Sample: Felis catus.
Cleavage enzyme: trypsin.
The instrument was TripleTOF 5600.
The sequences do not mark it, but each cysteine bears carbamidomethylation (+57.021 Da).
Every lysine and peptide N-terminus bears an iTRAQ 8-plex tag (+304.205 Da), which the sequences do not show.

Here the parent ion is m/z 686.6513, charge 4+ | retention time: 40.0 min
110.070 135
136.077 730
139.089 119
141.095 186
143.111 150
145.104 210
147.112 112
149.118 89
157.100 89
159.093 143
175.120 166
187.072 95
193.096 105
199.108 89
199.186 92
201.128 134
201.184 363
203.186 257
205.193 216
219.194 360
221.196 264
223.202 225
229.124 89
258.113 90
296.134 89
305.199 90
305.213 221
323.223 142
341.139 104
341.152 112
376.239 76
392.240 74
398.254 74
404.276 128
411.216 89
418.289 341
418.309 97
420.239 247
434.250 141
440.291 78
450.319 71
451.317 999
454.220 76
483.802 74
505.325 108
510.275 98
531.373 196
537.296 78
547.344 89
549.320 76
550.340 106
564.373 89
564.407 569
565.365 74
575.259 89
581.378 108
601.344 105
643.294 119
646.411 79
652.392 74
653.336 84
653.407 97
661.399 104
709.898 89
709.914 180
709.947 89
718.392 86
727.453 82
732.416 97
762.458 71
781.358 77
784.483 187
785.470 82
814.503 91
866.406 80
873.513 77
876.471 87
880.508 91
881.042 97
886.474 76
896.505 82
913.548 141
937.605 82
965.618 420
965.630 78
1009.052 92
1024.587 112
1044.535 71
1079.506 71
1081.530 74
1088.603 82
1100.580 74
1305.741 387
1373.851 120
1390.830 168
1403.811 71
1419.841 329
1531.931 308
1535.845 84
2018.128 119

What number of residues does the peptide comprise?
16 residues.

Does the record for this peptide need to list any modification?
No, none to report.

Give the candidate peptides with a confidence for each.
DLKPENLILDAEGYLK 99%

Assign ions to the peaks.
451.317: y(1) +K
564.407: y(2) +L
727.453: y(3) +Y
784.483: y(4) +G
420.239: b(1) +D
965.630: b(3) +LK
1305.741: b(6) +PEN
709.914: b(7)++ +L
1531.931: b(8) +I
880.508: b(10)++ +LD
896.505: y(5)-NH3
1535.845: y(11)-NH3
814.503: b(9)-NH3++
392.240: a(1)
505.325: a(2)
136.077: immonium Y
305.213: cleaved tag

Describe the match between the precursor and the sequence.
Calculated m/z 686.6557 implies an error of -6.4 ppm.

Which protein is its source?
cGMP-dependent protein kinase (PRKG2, A0ABI7ZZK1), residues 606 to 621.